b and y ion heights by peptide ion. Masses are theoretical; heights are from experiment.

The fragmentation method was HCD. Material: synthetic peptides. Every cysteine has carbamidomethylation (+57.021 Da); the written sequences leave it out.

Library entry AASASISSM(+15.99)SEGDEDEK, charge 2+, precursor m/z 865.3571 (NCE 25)
(143.081,45) [b(2)+];(147.113,36) [y(1)+];(230.114,77) [b(3)+];(276.155,71) [y(2)+]
(301.151,70) [b(4)+];(388.183,141) [b(5)+];(391.182,84) [y(3)+];(501.267,92) [b(6)+]
(520.225,68) [y(4)+];(588.299,47) [b(7)+];(635.252,26) [y(5)+];(671.769,41) [y(12)++]
(675.331,14) [b(8)+];(692.273,201) [y(6)+];(715.285,77) [y(13)++];(750.804,56) [y(14)++]
(794.320,121) [y(15)++];(821.316,70) [y(7)+];(829.839,27) [y(16)++];(908.348,224) [y(8)+]
(1038.441,16) [b(11)+];(1055.383,108) [y(9)+];(1142.415,352) [y(10)+];(1210.489,18) [b(13)+]
(1229.447,1000) [y(11)+];(1339.532,20) [b(14)+];(1342.531,230) [y(12)+];(1429.563,227) [y(13)+]
(1454.559,33) [b(15)+];(1500.601,23) [y(14)+];(1583.601,20) [b(16)+];(1587.633,31) [y(15)+]

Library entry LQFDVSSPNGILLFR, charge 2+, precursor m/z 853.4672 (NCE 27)
(175.119,69) [y(1)+];(242.150,841) [b(2)+];(322.187,120) [y(2)+];(389.218,109) [b(3)+]
(435.271,109) [y(3)+];(465.282,21) [y(8)++];(504.245,202) [b(4)+];(508.798,13) [y(9)++]
(548.355,161) [y(4)+];(601.848,9) [y(11)++];(603.314,156) [b(5)+];(659.362,2) [y(12)++]
(661.440,16) [y(5)+];(690.346,50) [b(6)+];(718.461,41) [y(6)+];(732.896,46) [y(13)++]
(777.378,45) [b(7)+];(796.925,24) [y(14)++];(832.504,29) [y(7)+];(929.557,712) [y(8)+]
(988.473,5) [b(9)+];(1016.589,413) [y(9)+];(1045.495,5) [b(10)+];(1103.621,1000) [y(10)+]
(1158.579,19) [b(11)+];(1202.689,201) [y(11)+];(1271.663,10) [b(12)+];(1317.716,247) [y(12)+]
(1384.747,7) [b(13)+];(1464.785,525) [y(13)+];(1531.816,2) [b(14)+]

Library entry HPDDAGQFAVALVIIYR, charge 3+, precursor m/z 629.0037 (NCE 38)
(175.119,298) [y(1)+];(235.119,161) [b(2)+];(268.609,14) [b(5)++];(297.119,51) [b(6)++]
(338.182,135) [y(2)+];(350.146,12) [b(3)+];(361.149,118) [b(7)++];(434.683,199) [b(8)++]
(451.266,205) [y(3)+];(465.173,57) [b(4)+];(470.201,239) [b(9)++];(519.736,59) [b(10)++]
(536.210,110) [b(5)+];(555.254,10) [b(11)++];(564.350,554) [y(4)+];(593.231,184) [b(6)+]
(663.419,572) [y(5)+];(721.290,1000) [b(7)+];(776.503,471) [y(6)+];(847.540,636) [y(7)+]
(868.358,306) [b(8)+];(939.396,372) [b(9)+];(946.608,292) [y(8)+];(1017.646,98) [y(9)+]
(1038.464,40) [b(10)+];(1109.501,82) [b(11)+];(1164.714,15) [y(10)+];(1222.585,13) [b(12)+]

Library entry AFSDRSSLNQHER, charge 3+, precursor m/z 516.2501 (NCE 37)
(175.119,366) [y(1)+];(219.113,96) [b(2)+];(304.162,112) [y(2)+];(441.220,228) [y(3)+]
(442.223,63) [y(7)++];(563.789,269) [y(9)++];(569.279,177) [y(4)+];(577.273,37) [b(5)+]
(621.303,85) [y(10)++];(664.819,1000) [y(11)++];(683.322,171) [y(5)+];(738.353,437) [y(12)++]
(751.337,107) [b(7)+];(796.406,44) [y(6)+];(864.421,65) [b(8)+];(970.470,44) [y(8)+]
(978.464,55) [b(9)+]

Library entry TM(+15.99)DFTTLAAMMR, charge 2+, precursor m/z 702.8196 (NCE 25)
(175.119,115) [y(1)+];(249.090,532) [b(2)+];(306.159,151) [y(2)+];(364.117,408) [b(3)+]
(437.200,196) [y(3)+];(508.237,300) [y(4)+];(511.186,247) [b(4)+];(579.274,496) [y(5)+]
(612.233,95) [b(5)+];(652.296,55) [y(11)++];(692.358,370) [y(6)+];(793.406,581) [y(7)+]
(894.454,897) [y(8)+];(897.402,56) [b(8)+];(1041.522,339) [y(9)+];(1156.549,1000) [y(10)+]

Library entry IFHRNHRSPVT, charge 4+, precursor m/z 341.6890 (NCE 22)
(120.066,1000) [y(1)+];(261.160,86) [b(2)+];(280.164,265) [y(5)++];(350.190,519) [b(8)+++]
(368.532,568) [y(9)+++];(382.541,479) [b(9)+++];(415.564,446) [b(10)+++];(417.555,135) [y(10)+++]
(524.781,228) [b(8)++];(552.294,550) [y(9)++]

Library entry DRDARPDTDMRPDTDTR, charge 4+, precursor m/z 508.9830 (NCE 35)
(175.119,303) [y(1)+];(272.135,55) [b(2)+];(276.167,1000) [y(2)+];(387.162,398) [b(3)+]
(413.694,229) [b(7)++];(464.218,170) [b(8)++];(492.241,62) [y(4)+];(496.235,674) [y(8)++]
(514.564,99) [b(13)+++];(521.731,660) [b(9)++];(548.246,168) [b(14)+++];(549.590,298) [y(14)+++]
(586.588,874) [b(15)+++];(587.251,471) [b(10)++];(604.272,178) [y(10)++];(704.321,201) [y(6)+]

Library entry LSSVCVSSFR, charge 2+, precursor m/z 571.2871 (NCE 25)
(175.119,23) [y(1)+];(201.123,210) [b(2)+];(288.155,65) [b(3)+];(322.187,35) [y(2)+]
(378.179,207) [y(6)++];(387.224,51) [b(4)+];(409.219,86) [y(3)+];(427.713,74) [y(7)++]
(471.229,131) [y(8)++];(496.251,388) [y(4)+];(514.745,91) [y(9)++];(547.254,24) [b(5)+]
(595.320,335) [y(5)+];(646.323,21) [b(6)+];(755.350,1000) [y(6)+];(854.419,226) [y(7)+]
(941.451,558) [y(8)+];(1028.483,302) [y(9)+]

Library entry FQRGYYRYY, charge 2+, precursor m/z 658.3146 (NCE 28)
(182.081,182) [y(1)+];(276.134,259) [b(2)+];(345.145,276) [y(2)+];(432.235,244) [b(3)+]
(486.246,1000) [b(7)++];(489.257,32) [b(4)+];(501.246,201) [y(3)+];(520.751,156) [y(7)++]
(567.778,299) [b(8)++];(584.780,91) [y(8)++];(652.320,160) [b(5)+];(664.309,152) [y(4)+]
(815.383,164) [b(6)+];(827.372,91) [y(5)+];(884.394,659) [y(6)+];(1040.495,25) [y(7)+]